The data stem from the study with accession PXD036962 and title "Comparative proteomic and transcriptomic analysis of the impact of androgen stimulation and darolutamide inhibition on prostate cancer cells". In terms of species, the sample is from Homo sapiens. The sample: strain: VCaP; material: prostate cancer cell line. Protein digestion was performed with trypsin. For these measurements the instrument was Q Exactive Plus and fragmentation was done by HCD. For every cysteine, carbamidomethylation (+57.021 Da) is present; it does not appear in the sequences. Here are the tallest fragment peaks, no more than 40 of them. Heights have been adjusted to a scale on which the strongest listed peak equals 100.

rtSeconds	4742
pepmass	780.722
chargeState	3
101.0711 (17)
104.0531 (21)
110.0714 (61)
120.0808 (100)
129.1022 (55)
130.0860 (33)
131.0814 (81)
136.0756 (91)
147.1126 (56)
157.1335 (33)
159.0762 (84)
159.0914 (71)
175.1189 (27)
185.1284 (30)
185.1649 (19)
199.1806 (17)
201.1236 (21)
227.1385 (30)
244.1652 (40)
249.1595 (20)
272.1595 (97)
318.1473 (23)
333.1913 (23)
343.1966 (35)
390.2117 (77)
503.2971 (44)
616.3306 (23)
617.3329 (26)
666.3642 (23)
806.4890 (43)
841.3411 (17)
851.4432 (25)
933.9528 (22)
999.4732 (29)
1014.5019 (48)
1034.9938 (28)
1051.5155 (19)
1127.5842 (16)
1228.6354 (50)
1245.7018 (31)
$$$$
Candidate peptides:
1) SALAMADSDHLTIYNAYLGWK	0.90
Molecular formula: C106H158N26O32S; Theoretical neutral mass: 2339.1256 Da; Explained intensity: 73%; Cleavages seen: 13 of 20; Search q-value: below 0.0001; Protein match: ATP-dependent RNA helicase DHX29 (DHX29, Q7Z478); Protein positions: 1126-1146; Protein's organism: Homo sapiens; Observed mass: 2339.144 Da; Stretches of unproven order: S1-A2, A6-L11, N15-A16
Fragment ions: 147.1126 [y1], 333.1913 [y2], 390.2117 [y3], 503.2971 [y4], 666.3642 [y5], 851.4432 [y7], 1014.5019 [y8], 1127.5842 [y9], 1228.6354 [y10], 933.9528 [y16++], 999.4732 [y17++], 1034.9938 [y18++], 159.0762 [b2], 272.1595 [b3], 343.1966 [b4], 129.1022 [y1-H2O], 130.0860 [y1-NH3], 131.0814 [a2], 244.1652 [a3], 157.1335 [internal AL-CO], 185.1284 [internal AL], 104.0531 [imm. M], 110.0714 [imm. H], 136.0756 [imm. Y], 159.0914 [imm. W]